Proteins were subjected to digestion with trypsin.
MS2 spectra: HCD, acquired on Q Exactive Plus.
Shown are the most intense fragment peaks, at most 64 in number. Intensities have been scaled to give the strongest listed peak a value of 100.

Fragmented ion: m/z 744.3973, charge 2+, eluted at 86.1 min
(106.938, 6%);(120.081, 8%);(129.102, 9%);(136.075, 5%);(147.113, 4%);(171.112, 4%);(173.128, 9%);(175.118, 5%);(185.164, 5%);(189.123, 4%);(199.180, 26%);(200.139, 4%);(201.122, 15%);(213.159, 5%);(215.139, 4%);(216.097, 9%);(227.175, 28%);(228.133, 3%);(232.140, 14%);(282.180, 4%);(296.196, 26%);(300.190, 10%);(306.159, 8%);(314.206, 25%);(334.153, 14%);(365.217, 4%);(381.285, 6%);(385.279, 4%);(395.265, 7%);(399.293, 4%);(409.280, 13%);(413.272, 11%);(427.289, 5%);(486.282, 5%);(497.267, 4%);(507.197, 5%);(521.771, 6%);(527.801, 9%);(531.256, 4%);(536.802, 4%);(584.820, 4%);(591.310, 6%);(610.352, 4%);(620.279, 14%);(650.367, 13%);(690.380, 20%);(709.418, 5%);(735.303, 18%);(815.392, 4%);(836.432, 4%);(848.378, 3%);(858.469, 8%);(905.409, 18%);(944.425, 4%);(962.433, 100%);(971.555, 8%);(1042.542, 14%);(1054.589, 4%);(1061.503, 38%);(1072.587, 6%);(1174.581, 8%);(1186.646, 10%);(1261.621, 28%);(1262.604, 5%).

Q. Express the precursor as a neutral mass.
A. Neutral mass = 2 × (m/z − 1.00728) = 1486.780 Da.

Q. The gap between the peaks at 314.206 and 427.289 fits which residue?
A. The step is 113.083; leucine or isoleucine (L/I) has residue mass 113.084 and matches it.

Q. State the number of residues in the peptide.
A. Residues: 14.

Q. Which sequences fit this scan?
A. ILSLVGGIDLC[+57.0215]DGR
Probability: 99%

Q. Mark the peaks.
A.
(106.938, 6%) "?";(120.081, 8%) "?";(129.102, 9%) "?";(136.075, 5%) "?";(147.113, 4%) "?";(171.112, 4%) "GI internal";(173.128, 9%) "LS-CO internal";(175.118, 5%) "y1";(185.164, 5%) "LV-CO internal";(189.123, 4%) "?";(199.180, 26%) "a2";(200.139, 4%) "?";(201.122, 15%) "LS internal";(213.159, 5%) "LV internal";(215.139, 4%) "?";(216.097, 9%) "?";(227.175, 28%) "b2";(228.133, 3%) "GGI internal";(232.140, 14%) "y2";(282.180, 4%) "SLV-H2O internal";(296.196, 26%) "b3-H2O";(300.190, 10%) "SLV internal";(306.159, 8%) "?";(314.206, 25%) "b3";(334.153, 14%) "?";(365.217, 4%) "?";(381.285, 6%) "?";(385.279, 4%) "?";(395.265, 7%) "?";(399.293, 4%) "a4";(409.280, 13%) "b4-H2O";(413.272, 11%) "LSLV internal";(427.289, 5%) "b4";(486.282, 5%) "?";(497.267, 4%) "?";(507.197, 5%) "y4";(521.771, 6%) "?";(527.801, 9%) "?";(531.256, 4%) "y10^2";(536.802, 4%) "?";(584.820, 4%) "?";(591.310, 6%) "?";(610.352, 4%) "?";(620.279, 14%) "y5";(650.367, 13%) "?";(690.380, 20%) "?";(709.418, 5%) "?";(735.303, 18%) "y6";(815.392, 4%) "?";(836.432, 4%) "?";(848.378, 3%) "?";(858.469, 8%) "?";(905.409, 18%) "y8";(944.425, 4%) "y9-H2O";(962.433, 100%) "y9";(971.555, 8%) "?";(1042.542, 14%) "?";(1054.589, 4%) "?";(1061.503, 38%) "y10";(1072.587, 6%) "?";(1174.581, 8%) "y11";(1186.646, 10%) "?";(1261.621, 28%) "y12";(1262.604, 5%) "?".

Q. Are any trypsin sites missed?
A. No site was missed.

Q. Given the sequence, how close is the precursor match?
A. Calc. m/z 744.3980, error -0.9 ppm.

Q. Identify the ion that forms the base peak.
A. m/z 962.433 is assigned as y9, that is, the last 9 residues (GGIDLCDGR), charge 1+.

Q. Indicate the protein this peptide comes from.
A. Phospholipase D (Mp_3g10710, A0AAF6AZG3), residues 358 to 371 (other genes whose proteins hold it: 1).